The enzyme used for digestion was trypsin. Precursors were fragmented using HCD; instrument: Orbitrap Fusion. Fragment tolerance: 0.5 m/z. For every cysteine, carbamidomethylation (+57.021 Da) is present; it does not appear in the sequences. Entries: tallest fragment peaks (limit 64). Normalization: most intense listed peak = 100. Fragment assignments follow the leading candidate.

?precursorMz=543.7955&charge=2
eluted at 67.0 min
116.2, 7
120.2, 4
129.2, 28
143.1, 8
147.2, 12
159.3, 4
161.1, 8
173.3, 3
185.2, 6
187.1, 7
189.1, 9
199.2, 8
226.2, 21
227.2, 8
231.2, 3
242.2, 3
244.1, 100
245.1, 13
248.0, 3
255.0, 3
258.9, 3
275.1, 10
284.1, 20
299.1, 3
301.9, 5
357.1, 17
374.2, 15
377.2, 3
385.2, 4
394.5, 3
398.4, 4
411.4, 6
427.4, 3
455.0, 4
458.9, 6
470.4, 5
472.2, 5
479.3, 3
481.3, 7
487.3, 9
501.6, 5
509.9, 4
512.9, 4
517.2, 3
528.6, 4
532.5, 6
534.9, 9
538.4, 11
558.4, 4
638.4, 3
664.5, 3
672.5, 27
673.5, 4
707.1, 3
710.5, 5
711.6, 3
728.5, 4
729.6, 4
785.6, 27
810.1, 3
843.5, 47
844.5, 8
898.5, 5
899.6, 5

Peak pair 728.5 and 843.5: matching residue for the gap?
Gap 115.0: aspartate (D), residue mass 115.0.

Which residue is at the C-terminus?
The residue is lysine (K).

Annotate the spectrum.
147.2 [y1]; 244.1 [y2]; 472.2 [y4]; 374.2 [b3]; 487.3 [b4]; 728.5 [b6]; 843.5 [b7]; 129.2 [y1-H2O]; 226.2 [y2-H2O]; 242.2 [b2-NH3]; 357.1 [b3-NH3]; 231.2 [a2]; 534.9 [parent-H2O 2+]; 120.2 [imm F]; 844.5 [b7 13C]

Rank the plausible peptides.
[Gln->pyro-Glu]-QFDLKLDPK
Probability: 99%

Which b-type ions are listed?
b3, b4, b6 and b7.

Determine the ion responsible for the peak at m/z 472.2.
Identity of m/z 472.2: y4 - the last 4 residues (LDPK), charge 1+.